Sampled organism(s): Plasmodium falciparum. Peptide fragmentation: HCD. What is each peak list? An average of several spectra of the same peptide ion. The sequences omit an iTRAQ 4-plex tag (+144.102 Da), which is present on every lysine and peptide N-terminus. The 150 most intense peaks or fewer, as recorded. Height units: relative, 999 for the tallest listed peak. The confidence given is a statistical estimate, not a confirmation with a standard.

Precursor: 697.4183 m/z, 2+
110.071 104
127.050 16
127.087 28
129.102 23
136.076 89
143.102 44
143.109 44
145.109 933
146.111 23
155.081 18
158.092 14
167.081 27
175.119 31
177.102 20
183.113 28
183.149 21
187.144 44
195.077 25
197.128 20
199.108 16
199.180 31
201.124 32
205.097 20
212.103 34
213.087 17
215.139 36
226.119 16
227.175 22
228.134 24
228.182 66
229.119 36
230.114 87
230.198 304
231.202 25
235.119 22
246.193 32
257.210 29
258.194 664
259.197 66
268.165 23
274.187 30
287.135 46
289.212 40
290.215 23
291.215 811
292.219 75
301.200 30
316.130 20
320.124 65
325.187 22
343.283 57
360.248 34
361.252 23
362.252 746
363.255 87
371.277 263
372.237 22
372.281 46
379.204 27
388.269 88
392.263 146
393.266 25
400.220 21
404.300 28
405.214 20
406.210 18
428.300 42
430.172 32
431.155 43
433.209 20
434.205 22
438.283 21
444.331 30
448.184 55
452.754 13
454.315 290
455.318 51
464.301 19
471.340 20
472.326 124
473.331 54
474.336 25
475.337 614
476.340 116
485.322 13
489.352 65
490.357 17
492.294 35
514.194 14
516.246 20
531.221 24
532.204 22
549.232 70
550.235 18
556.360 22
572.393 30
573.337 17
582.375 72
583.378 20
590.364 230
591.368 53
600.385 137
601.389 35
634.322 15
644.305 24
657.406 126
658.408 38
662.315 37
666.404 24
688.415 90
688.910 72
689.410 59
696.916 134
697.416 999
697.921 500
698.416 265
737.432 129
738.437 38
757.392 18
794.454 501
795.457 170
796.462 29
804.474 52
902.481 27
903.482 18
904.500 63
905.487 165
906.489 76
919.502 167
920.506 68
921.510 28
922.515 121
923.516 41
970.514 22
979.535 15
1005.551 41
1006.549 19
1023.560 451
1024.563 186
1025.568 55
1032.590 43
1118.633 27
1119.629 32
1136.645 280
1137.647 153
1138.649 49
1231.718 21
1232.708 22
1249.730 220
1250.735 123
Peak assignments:
ion	m/z
y1 +K	291.215
y2 +A	362.252
y3 +I	475.337
y4 +D	590.364
y5 +F	737.432
y6 +G	794.454
y7 +Q	922.515
y8 +T	1023.560
y9 +I	1136.645
b1 +I	258.194
b2 +I	371.277
b3 +T	472.326
b4 +Q	600.385
b5 +G	657.406
b6 +F	804.474
b7 +D	919.502
b8 +I	1032.590
y1-NH3	274.187
y4-NH3	573.337
y7-H2O	904.500
y7-NH3	905.487
y7-H2O^2	452.754
y8-H2O	1005.551
y9-H2O	1118.633
y9-NH3	1119.629
b3-H2O	454.315
b4-H2O	582.375
b7-NH3	902.481
a1	230.198
a2	343.283
a3	444.331
a4	572.393
prec-H2O^2	688.415
prec^2	697.416
int GF-CO	177.102
int IT-CO	187.144
int IT-H2O	197.128
int DI-CO	201.124
int GF	205.097
int TQ-H2O	212.103
int IT	215.139
int DI	229.119
int TQ	230.114
int TQG	287.135
int GFD	320.124
int ITQG	400.220
int GFDI	433.209
int TQGF	434.205
int QGFD	448.184
intact tag	145.109
intact tag M+1	146.111
a1 M+1	231.202
b1 M+1	259.197
y1 M+1	292.219
y2 M+1	363.255
b2 M+1	372.281
b3-H2O M+1	455.318
b3 M+1	473.331
b3 M+2	474.336
y3 M+1	476.340
b4-H2O M+1	583.378
y4 M+1	591.368
b4 M+1	601.389
b5 M+1	658.408
prec-H2O^2 M+1	688.910
prec-H2O^2 M+2	689.410
prec^2 M+1	697.921
prec^2 M+2	698.416
y5 M+1	738.437
y6 M+1	795.457
y6 M+2	796.462
b7-NH3 M+1	903.482
y7-NH3 M+1	906.489
b7 M+1	920.506
b7 M+2	921.510
y7 M+1	923.516
y8-H2O M+1	1006.549
y8 M+1	1024.563
y8 M+2	1025.568
y9 M+1	1137.647
y9 M+2	1138.649
Best match: IITQGFDIAK (prob. 99%)
Modifications: only the fixed ones; Chemical formula: C59[13C]6H108N14[15N]2O17